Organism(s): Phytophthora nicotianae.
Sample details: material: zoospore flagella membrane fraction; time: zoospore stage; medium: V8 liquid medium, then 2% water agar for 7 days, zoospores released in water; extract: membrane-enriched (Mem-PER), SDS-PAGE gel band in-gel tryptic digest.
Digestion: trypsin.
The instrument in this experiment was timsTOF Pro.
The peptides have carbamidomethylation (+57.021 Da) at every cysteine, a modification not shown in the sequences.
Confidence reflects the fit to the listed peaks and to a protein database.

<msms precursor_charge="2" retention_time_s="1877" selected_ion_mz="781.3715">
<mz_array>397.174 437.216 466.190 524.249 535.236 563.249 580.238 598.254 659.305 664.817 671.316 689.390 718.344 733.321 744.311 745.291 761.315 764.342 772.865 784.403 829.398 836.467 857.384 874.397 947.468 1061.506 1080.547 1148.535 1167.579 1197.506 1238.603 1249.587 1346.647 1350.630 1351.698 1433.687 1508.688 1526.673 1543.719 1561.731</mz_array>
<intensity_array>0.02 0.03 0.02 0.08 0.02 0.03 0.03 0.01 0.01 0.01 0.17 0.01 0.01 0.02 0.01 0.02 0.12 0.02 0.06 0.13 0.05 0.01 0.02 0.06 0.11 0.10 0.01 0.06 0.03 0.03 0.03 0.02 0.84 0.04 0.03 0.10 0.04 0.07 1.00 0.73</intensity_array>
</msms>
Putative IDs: {"QSPTSNYIFSFDR": "99%"}
Modified residues: none
Precursor error: +4.8 ppm
Bonds covered: 10 of 12
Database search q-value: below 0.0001
Neutral mass: 1560.728 Da
Identified fragments:
ion	m/z
y(11)	1346.647
p	1561.731
y(5)	671.316
y(6)	784.403
b(7)-NH3	761.315
y(7)	947.468
y(12)	1433.687
y(8)	1061.506
y(4)	524.249
p-NH3++	772.865
y(9)	1148.535
b(8)-NH3	874.397
y(3)	437.216
int(PTSNY)	563.249
y(10)	1249.587
b(4)-NH3	397.174
b(6)-NH3	598.254
y(11)-H2O++	664.817